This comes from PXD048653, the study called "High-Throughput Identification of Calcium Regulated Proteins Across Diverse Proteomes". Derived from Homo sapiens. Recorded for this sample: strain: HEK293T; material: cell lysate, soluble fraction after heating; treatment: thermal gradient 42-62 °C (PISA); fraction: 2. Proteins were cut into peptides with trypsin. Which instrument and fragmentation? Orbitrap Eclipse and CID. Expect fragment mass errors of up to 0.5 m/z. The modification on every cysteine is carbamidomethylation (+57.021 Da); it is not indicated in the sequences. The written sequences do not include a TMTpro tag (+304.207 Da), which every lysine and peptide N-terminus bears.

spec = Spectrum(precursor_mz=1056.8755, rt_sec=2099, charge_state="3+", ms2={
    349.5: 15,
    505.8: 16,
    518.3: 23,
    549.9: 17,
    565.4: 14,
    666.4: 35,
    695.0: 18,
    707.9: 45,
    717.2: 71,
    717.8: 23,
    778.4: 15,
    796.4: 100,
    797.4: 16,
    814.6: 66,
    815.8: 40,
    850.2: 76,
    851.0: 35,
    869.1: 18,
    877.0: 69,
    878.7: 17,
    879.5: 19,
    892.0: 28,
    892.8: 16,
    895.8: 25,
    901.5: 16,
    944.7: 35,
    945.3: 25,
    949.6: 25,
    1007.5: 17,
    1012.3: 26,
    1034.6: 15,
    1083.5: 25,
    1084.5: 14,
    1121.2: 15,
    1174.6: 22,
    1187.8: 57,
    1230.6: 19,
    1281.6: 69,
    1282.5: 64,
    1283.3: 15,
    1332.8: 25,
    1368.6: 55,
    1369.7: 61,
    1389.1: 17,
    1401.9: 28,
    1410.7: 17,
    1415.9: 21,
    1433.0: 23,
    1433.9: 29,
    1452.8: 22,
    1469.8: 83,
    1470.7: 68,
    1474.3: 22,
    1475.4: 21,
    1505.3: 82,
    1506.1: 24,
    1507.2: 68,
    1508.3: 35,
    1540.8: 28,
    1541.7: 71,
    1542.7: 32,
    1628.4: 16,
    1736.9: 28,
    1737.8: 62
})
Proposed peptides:
* PAEKPAETPVATSPTATDSTSGDSSR | probable, 90%
Modified residues: only the fixed ones; Molecular formula: C120[13C]14H220N32[15N]4O51; Calculated monoisotopic mass: 3167.6079 Da; Precursor mass error: -1.0 ppm; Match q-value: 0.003; From protein: UV excision repair protein RAD23 homolog B (RAD23B, P54727); Position in protein: 148-173; Organism: Homo sapiens; Neutral mass: 3167.605 Da
Ion assignments:
mz,ion
518.3,b4^2
666.4,b7^2
717.2,b8^2
778.4,y8-18
796.4,y8
797.4,y8 M+1
869.1,y18^2
901.5,b12^2
944.7,b13^2
1012.3,y10
1034.6,b4
1083.5,y11
1084.5,y11 M+1
1230.6,b19^2
1281.6,y13
1282.5,y13 M+1
1368.6,y14
1401.9,b23-18^2
1410.7,b23^2
1415.9,b8-17
1433.0,b8
1469.8,y15
1470.7,y15 M+1
1540.8,y16
1736.9,y18